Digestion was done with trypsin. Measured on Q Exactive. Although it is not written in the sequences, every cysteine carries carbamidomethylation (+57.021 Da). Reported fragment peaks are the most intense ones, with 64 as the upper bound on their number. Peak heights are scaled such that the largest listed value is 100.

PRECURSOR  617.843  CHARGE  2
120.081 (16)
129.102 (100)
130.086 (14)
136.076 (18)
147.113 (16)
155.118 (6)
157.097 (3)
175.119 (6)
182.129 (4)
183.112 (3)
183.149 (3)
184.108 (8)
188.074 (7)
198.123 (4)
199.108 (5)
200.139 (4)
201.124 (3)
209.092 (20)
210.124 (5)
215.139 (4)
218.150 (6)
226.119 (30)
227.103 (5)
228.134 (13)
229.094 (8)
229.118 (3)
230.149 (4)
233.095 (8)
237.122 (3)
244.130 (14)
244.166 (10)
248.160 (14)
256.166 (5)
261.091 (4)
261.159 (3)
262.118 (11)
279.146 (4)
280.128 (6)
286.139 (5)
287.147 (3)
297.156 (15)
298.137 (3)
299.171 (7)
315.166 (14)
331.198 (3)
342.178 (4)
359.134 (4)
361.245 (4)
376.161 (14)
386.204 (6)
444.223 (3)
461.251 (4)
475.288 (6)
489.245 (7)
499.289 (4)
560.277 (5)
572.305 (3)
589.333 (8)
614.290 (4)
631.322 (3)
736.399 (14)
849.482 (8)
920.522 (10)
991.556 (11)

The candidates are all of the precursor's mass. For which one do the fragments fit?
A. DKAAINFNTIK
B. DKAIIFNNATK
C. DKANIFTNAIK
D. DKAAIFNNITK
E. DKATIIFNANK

It's D: DKAAIFNNITK.

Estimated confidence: almost certain
Fragment matches: 120.081 [imm F] | 129.102 [y1-18] | 130.086 [y1-17] | 147.113 [y1] | 226.119 [b2-18] | 227.103 [b2-17] | 230.149 [y2-18] | 244.130 [b2] | 248.160 [y2] | 256.166 [internal AAI] | 297.156 [b3-18] | 298.137 [b3-17] | 315.166 [b3] | 342.178 [internal NNI] | 361.245 [y3] | 376.161 [internal FNN] | 386.204 [b4] | 475.288 [y4] | 489.245 [internal IFNN] | 499.289 [b5] | 572.305 [y5-17] | 589.333 [y5] | 736.399 [y6] | 849.482 [y7] | 920.522 [y8] | 991.556 [y9]